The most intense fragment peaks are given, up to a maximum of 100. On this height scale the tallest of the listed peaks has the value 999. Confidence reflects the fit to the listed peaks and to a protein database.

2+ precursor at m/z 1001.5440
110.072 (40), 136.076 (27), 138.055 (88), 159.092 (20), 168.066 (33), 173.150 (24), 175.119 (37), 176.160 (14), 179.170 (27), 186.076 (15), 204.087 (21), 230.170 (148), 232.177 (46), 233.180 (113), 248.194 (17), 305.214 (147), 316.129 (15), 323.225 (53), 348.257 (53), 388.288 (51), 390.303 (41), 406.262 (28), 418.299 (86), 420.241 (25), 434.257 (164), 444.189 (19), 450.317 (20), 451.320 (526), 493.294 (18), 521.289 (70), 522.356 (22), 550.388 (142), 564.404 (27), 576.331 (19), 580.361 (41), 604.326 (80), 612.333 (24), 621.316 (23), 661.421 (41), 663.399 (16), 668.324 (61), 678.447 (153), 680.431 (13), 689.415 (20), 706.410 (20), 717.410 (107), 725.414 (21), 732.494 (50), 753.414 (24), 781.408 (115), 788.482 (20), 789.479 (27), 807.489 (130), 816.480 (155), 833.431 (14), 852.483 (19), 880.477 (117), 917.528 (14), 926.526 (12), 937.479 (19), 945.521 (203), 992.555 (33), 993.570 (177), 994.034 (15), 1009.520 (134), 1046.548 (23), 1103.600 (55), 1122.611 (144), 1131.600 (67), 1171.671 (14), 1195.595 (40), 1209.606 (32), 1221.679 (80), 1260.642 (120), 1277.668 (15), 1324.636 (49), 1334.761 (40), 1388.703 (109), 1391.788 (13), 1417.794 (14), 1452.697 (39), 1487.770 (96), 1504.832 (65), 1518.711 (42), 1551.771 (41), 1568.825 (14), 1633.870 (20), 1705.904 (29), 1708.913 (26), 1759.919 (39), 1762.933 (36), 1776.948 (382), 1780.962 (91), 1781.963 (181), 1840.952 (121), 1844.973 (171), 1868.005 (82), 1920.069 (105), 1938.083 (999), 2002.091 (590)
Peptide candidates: {"[+304.2071]-ESM[+15.9949]LVEWEQVK[+304.2071]": "99%"}
Modifications: a TMTpro tag on the N-terminus, oxidation on M3 and a TMTpro tag on K11
Elemental formula: C77[13C]14H146N16[15N]4O27S
Monoisotopic mass: 2001.0738 Da
Precursor error: -0.2 ppm
Explained intensity: 52%
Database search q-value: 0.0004
Species: Python bivittatus
Precursor neutral mass: 2001.073 Da
Residues whose order the peaks leave open: none
Marked peaks:
mz,ion
159.092,W immonium
305.214,tag ion
406.262,a1+
434.257,b1+
444.189,internal WEQ
451.320,y1+
493.294,a2+
521.289,b2+
550.388,y2+
604.326,b3-CH4SO+
661.421,y3-NH3+
668.324,b3+
678.447,y3+
717.410,b4-CH4SO+
753.414,a4+
781.408,b4+
789.479,y4-H2O+
807.489,y4+
816.480,b5-CH4SO+
852.483,a5+
880.477,b5+
945.521,b6-CH4SO+
993.570,y5+
1009.520,b6+
1122.611,y6+
1131.600,b7-CH4SO+
1195.595,b7+
1221.679,y7+
1260.642,b8-CH4SO+
1324.636,b8+
1334.761,y8+
1388.703,b9-CH4SO+
1417.794,y9-CH4SO+
1452.697,b9+
1487.770,b10-CH4SO+
1504.832,y10-CH4SO+
1551.771,b10+
1568.825,y10+
2002.091,p+

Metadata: Origin (species): Python bivittatus. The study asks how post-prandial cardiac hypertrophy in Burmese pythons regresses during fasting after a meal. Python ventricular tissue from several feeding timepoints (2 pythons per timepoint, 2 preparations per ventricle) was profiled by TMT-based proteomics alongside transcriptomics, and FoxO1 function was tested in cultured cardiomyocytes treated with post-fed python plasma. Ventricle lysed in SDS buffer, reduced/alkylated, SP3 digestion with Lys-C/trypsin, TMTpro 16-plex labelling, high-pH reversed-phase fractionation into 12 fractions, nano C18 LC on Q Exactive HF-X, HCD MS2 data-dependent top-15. Sample conditions: material: heart ventricle tissue; mixed: pooled feeding timepoints (TMT multiplex). The enzyme used for digestion was trypsin. Instrument of acquisition: Q Exactive HF-X. Fragments with a clear isotope pattern were recalculated as singly charged ions.